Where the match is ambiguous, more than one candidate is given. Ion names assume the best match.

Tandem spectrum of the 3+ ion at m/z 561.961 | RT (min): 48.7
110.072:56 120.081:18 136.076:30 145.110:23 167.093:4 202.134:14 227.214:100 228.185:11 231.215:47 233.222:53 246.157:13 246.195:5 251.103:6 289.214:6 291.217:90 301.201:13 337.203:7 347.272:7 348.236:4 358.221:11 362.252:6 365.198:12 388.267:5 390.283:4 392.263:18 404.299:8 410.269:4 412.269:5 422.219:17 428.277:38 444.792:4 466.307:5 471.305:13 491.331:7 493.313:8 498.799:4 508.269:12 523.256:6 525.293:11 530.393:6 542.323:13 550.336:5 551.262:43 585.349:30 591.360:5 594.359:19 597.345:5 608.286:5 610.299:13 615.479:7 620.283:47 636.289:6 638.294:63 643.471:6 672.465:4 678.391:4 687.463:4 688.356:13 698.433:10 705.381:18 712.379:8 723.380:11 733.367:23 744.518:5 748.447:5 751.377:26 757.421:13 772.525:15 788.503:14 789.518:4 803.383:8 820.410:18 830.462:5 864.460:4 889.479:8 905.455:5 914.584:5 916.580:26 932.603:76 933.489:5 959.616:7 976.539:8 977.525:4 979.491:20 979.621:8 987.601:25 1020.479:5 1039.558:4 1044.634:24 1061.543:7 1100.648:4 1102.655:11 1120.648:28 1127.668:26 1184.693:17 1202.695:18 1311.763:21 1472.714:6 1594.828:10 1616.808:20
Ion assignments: 291.217: y1, 428.277: y2, 542.323: y3, 705.381: y4, 820.410: y5, 933.489: y6, 202.134: b1, 365.198: b2, 422.219: b3, 551.262: b4, 638.294: b5, 751.377: b6, 864.460: b7, 979.491: b8, 410.269: y2-H2O, 525.293: y3-NH3, 688.356: y4-NH3, 803.383: y5-NH3, 620.283: b5-H2O, 733.367: b6-H2O, 337.203: a2, 610.299: a5, 723.380: a6, 110.072: immonium H, 136.076: immonium Y, 145.110: cleaved tag
Assignment: (itraq4)-GYGESLIDYNHK(itraq4), 90%
Chemical formula: C70[13C]6H114N18[15N]2O23
Share of listed intensity explained: 40%
Backbone bonds with an ion: 11 of 11
Measured neutral mass: 1682.861 Da
Termini: one end was not made by the enzyme
Stretches of unproven order: none

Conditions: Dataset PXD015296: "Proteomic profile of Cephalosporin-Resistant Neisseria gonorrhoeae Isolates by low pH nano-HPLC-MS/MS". Source species: Neisseria gonorrhoeae. Conditions of this sample: material: cells; medium: GC agar; time: 20 h growth; extract: whole-cell lysate, tryptic peptides; itraq channels: reference strain ATCC 49226 (114) and three cephalosporin-resistant clinical isolates (115, 116, 117). Protease: trypsin. Mass spectrometer: Q Exactive.